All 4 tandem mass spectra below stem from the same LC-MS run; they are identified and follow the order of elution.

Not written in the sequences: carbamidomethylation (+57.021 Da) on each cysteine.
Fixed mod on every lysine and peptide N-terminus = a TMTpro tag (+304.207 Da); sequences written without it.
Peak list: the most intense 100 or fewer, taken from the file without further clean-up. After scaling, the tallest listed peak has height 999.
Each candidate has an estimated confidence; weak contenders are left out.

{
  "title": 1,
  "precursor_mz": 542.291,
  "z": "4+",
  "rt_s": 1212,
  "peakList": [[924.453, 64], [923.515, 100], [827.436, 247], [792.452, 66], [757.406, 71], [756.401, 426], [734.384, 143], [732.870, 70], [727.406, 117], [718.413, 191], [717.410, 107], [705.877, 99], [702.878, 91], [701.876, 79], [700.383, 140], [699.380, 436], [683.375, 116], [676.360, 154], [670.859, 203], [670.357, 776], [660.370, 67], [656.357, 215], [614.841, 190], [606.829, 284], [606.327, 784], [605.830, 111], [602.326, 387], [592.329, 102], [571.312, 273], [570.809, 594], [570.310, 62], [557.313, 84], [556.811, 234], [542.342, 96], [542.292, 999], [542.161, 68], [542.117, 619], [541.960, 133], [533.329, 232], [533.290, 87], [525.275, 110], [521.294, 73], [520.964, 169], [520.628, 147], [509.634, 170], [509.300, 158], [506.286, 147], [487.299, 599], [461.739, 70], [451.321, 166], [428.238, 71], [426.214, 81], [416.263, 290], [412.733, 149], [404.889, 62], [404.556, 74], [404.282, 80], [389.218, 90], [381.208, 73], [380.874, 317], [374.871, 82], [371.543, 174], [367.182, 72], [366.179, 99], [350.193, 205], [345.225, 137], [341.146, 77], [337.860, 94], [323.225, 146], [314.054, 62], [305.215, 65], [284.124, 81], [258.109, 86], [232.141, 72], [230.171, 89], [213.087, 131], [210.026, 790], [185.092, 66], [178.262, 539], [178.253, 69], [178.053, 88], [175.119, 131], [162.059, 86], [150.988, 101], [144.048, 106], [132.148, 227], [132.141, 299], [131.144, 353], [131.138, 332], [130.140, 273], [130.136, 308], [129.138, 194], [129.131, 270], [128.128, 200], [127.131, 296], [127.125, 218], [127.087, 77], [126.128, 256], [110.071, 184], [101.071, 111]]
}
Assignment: LREHGNEAQAGPDAALGR (very strong)
Theoretical neutral mass: 2165.1262 Da
Matched intensity: 62%
Fragment matches:
101.071	imm. Q
110.071	imm. H
126.128	reporter ion
127.125	reporter ion
127.131	reporter ion
128.128	reporter ion
129.131	reporter ion
129.138	reporter ion
130.136	reporter ion
130.140	reporter ion
131.138	reporter ion
131.144	reporter ion
132.141	reporter ion
132.148	reporter ion
175.119	y1
185.092	internal PD-CO
213.087	internal PD
232.141	y2
258.109	internal DAA
284.124	internal PDA
305.215	cleaved tag
337.860	b6^3+
341.146	internal AGPD
345.225	y3
350.193	y7^2+
380.874	b7^3+
381.208	b7^3+ 13C
404.556	b8^3+
404.889	b8^3+ 13C
416.263	y4
487.299	y5
506.286	b6^2+
542.292	precursor^4+
570.809	b7^2+
571.312	b7^2+ 13C
602.326	y6
606.327	b8^2+
606.829	b8^2+ 13C
670.357	b9^2+
670.859	b9^2+ 13C
699.380	y7
700.383	y7 13C
705.877	b10^2+
734.384	b11^2+
756.401	y8
757.406	y8 13C
827.436	y9

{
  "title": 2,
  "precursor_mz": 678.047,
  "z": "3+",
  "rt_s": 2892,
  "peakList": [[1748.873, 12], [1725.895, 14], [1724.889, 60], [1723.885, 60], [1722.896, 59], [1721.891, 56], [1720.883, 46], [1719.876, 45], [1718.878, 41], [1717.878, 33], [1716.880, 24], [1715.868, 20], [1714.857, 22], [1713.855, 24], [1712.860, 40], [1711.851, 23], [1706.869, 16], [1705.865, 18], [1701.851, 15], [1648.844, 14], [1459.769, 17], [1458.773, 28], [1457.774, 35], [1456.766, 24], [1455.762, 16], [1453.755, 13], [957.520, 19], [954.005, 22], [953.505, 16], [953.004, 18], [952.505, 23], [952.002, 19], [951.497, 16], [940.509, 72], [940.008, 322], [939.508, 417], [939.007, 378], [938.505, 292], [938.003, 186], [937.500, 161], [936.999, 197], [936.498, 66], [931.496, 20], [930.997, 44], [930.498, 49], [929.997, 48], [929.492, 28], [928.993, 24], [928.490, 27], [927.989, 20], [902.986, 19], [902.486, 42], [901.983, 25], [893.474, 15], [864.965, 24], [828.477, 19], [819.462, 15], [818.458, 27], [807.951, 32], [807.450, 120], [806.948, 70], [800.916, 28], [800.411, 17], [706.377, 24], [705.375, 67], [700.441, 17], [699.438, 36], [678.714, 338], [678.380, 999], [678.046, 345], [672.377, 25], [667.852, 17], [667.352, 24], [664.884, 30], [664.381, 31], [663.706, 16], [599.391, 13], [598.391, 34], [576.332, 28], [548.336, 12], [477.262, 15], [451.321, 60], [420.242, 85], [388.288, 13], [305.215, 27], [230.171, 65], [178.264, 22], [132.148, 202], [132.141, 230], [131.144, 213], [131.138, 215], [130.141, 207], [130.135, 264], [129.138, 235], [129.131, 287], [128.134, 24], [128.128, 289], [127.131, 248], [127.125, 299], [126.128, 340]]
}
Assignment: DGVELTREETFK (very strong)
Theoretical neutral mass: 2031.1134 Da
Matched intensity: 46%
Fragment matches:
126.128	reporter ion
127.125	reporter ion
127.131	reporter ion
128.128	reporter ion
128.134	reporter ion
129.131	reporter ion
129.138	reporter ion
130.135	reporter ion
130.141	reporter ion
131.138	reporter ion
131.144	reporter ion
132.141	reporter ion
132.148	reporter ion
305.215	cleaved tag
420.242	b1
451.321	y1
477.262	b2
548.336	a3
576.332	b3
598.391	y2
599.391	y2 13C
664.381	y8^2+
664.884	y8^2+ 13C
667.352	b9^2+
667.852	b9^2+ 13C
678.046	precursor^3+
699.438	y3
700.441	y3 13C
705.375	b4
706.377	b4 13C
806.948	y11^2+
807.450	y11^2+ 13C
807.951	y11^2+ 13C2
818.458	b5
819.462	b5 13C
828.477	y4
957.520	y5

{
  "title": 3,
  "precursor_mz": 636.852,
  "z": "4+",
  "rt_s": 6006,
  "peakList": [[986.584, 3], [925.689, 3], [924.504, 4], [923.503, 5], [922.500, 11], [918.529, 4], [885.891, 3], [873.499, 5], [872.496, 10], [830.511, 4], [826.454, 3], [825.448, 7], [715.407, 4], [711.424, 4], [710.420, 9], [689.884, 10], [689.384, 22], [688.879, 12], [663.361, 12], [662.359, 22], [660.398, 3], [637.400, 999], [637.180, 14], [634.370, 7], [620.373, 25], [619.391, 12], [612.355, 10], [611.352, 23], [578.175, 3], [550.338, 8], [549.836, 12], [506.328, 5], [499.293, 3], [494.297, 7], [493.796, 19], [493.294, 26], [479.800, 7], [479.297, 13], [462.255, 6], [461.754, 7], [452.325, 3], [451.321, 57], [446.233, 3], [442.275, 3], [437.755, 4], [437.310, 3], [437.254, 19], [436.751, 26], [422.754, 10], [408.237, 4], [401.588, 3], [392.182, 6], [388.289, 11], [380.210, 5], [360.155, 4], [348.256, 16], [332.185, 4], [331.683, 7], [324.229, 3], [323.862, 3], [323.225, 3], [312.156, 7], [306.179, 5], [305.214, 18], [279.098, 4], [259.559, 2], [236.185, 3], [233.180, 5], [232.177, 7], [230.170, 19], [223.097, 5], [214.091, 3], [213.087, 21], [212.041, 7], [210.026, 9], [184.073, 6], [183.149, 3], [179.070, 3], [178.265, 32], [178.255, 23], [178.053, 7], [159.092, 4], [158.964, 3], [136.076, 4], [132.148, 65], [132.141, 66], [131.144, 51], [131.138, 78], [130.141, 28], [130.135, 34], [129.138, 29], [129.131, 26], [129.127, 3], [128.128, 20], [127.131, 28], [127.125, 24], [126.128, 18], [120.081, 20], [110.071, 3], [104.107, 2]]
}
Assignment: HGYPLILYDVFPDVCK (very strong)
Theoretical neutral mass: 2543.3743 Da
Matched intensity: 41%
Fragment matches:
110.071	imm. H
120.081	imm. F
126.128	reporter ion
127.125	reporter ion
127.131	reporter ion
128.128	reporter ion
129.127	reporter ion
129.131	reporter ion
129.138	reporter ion
130.135	reporter ion
130.141	reporter ion
131.138	reporter ion
131.144	reporter ion
132.141	reporter ion
132.148	reporter ion
136.076	imm. Y
213.087	internal PD
214.091	internal PD 13C
279.098	internal YD
305.214	cleaved tag
306.179	y2^2+
312.156	internal PDV
324.229	internal PLI
331.683	b3^2+
332.185	b3^2+ 13C
360.155	internal FPD
380.210	b4^2+
392.182	internal LYD
436.751	b5^2+
437.254	b5^2+ 13C
437.310	internal PLIL
437.755	b5^2+ 13C2
442.275	b1
451.321	y1
452.325	y1 13C
461.754	y5^2+
462.255	y5^2+ 13C
493.294	b6^2+
493.796	b6^2+ 13C
494.297	b6^2+ 13C2
499.293	b2
549.836	b7^2+
550.338	b7^2+ 13C
611.352	y2
612.355	y2 13C
634.370	a3
662.359	b3
663.361	b3 13C
688.879	b9^2+
710.420	y3
711.424	y3 13C
715.407	internal PLILYD
825.448	y4
826.454	y4 13C
872.496	b5
873.499	b5 13C
922.500	y5
923.503	y5 13C
924.504	y5 13C2

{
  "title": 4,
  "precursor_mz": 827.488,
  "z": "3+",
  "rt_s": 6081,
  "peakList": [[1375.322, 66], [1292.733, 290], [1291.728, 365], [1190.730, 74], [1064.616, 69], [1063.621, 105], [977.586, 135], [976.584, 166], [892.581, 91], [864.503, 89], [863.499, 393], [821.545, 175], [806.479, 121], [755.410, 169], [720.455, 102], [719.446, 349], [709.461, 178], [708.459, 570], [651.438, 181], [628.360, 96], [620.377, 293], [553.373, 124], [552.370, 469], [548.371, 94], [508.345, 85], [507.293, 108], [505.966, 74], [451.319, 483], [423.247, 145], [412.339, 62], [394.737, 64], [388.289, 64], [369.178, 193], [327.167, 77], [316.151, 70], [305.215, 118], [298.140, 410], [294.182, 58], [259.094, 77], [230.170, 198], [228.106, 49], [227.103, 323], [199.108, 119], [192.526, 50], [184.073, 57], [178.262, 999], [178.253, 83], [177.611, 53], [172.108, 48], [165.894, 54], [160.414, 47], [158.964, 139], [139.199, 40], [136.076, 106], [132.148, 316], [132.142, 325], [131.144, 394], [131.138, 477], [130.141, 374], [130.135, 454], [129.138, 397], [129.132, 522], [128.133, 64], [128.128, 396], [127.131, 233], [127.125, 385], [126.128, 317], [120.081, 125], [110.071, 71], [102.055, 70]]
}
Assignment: MALVSGISLDPEAAIGVTK (strong)
Theoretical neutral mass: 2479.4217 Da
Matched intensity: 77%
Fragment matches:
102.055	imm. E
126.128	reporter ion
127.125	reporter ion
127.131	reporter ion
128.128	reporter ion
128.133	reporter ion
129.132	reporter ion
129.138	reporter ion
130.135	reporter ion
130.141	reporter ion
131.138	reporter ion
131.144	reporter ion
132.142	reporter ion
132.148	reporter ion
199.108	internal PE-CO
227.103	internal PE
228.106	internal PE 13C
298.140	internal PEA
305.215	cleaved tag
316.151	internal SLD
369.178	internal PEAA
451.319	y1
507.293	b2
552.370	y2
553.373	y2 13C
620.377	b3
651.438	y3
708.459	y4
709.461	y4 13C
719.446	b4
720.455	b4 13C
806.479	b5
821.545	y5
863.499	b6
864.503	b6 13C
892.581	y6
976.584	b7
977.586	b7 13C
1063.621	b8
1064.616	b8 13C
1291.728	b10
1292.733	b10 13C

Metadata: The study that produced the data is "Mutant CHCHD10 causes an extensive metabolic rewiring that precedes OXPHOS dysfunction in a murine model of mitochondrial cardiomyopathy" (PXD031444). Organism of origin: Mus musculus. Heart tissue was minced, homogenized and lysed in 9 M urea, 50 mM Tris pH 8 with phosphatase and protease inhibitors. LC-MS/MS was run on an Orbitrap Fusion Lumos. Conditions of this sample: material: heart. Cleavage enzyme: trypsin. Instrument and fragmentation method: Orbitrap Fusion Lumos, HCD.